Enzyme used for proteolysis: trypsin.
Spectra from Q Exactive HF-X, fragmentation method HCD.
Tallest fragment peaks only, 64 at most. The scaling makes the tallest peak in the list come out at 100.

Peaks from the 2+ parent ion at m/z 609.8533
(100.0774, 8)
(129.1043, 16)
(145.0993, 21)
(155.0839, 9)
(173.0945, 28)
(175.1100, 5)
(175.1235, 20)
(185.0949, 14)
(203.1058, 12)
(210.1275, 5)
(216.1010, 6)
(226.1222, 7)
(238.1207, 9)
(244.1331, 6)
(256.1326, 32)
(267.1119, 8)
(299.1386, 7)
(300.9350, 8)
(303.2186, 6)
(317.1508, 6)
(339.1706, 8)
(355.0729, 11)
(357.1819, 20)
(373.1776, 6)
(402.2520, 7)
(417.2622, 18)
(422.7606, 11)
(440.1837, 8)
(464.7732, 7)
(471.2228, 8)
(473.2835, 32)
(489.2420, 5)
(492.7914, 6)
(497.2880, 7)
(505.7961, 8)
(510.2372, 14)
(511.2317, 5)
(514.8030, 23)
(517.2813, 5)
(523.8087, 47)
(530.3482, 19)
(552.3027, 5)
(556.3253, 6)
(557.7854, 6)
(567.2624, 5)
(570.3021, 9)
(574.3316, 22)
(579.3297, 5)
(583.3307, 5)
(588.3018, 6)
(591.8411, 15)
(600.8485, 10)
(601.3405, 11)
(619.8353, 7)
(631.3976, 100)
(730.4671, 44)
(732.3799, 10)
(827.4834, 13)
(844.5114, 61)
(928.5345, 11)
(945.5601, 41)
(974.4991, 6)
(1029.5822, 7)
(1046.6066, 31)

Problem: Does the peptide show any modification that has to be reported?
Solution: No, none.

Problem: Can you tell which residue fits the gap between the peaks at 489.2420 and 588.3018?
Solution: Gap 99.0598: valine (V), residue mass 99.0684.

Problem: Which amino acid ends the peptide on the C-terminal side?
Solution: Arginine, i.e. R.

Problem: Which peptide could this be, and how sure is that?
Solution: ATTTNVTINKR 0.99

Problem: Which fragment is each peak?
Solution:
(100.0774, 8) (?)
(129.1043, 16) (?)
(145.0993, 21) (a2)
(155.0839, 9) (b2-H2O)
(173.0945, 28) (b2)
(175.1100, 5) (int TT-CO)
(175.1235, 20) (y1)
(185.0949, 14) (int TT-H2O)
(203.1058, 12) (int TT)
(210.1275, 5) (?)
(216.1010, 6) (int TN)
(226.1222, 7) (?)
(238.1207, 9) (?)
(244.1331, 6) (?)
(256.1326, 32) (b3-H2O)
(267.1119, 8) (?)
(299.1386, 7) (int TTN-H2O)
(300.9350, 8) (?)
(303.2186, 6) (y2)
(317.1508, 6) (int TTN)
(339.1706, 8) (?)
(355.0729, 11) (?)
(357.1819, 20) (b4-H2O)
(373.1776, 6) (?)
(402.2520, 7) (?)
(417.2622, 18) (y3)
(422.7606, 11) (y7 2+)
(440.1837, 8) (?)
(464.7732, 7) (y8-NH3 2+)
(471.2228, 8) (b5-H2O)
(473.2835, 32) (y8 2+)
(489.2420, 5) (b5)
(492.7914, 6) (?)
(497.2880, 7) (?)
(505.7961, 8) (?)
(510.2372, 14) (?)
(511.2317, 5) (?)
(514.8030, 23) (y9-H2O 2+)
(517.2813, 5) (?)
(523.8087, 47) (y9 2+)
(530.3482, 19) (y4)
(552.3027, 5) (?)
(556.3253, 6) (?)
(557.7854, 6) (?)
(567.2624, 5) (?)
(570.3021, 9) (?)
(574.3316, 22) (y10 2+)
(579.3297, 5) (?)
(583.3307, 5) (?)
(588.3018, 6) (b6)
(591.8411, 15) (?)
(600.8485, 10) (parent-H2O 2+)
(601.3405, 11) (parent-NH3 2+)
(619.8353, 7) (?)
(631.3976, 100) (y5)
(730.4671, 44) (y6)
(732.3799, 10) (?)
(827.4834, 13) (y7-NH3)
(844.5114, 61) (y7)
(928.5345, 11) (y8-NH3)
(945.5601, 41) (y8)
(974.4991, 6) (?)
(1029.5822, 7) (y9-NH3)
(1046.6066, 31) (y9)

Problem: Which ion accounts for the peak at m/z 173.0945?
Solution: m/z 173.0945 is labelled b2, which refers to the first 2 residues (AT), charge 1+.

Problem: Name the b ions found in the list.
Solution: b2, b5 and b6.

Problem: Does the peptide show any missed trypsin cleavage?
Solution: 1; cleavage was missed after K10.

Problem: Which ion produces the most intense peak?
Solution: The m/z 631.3976 peak is y5, meaning the last 5 residues (TINKR), charge 1+.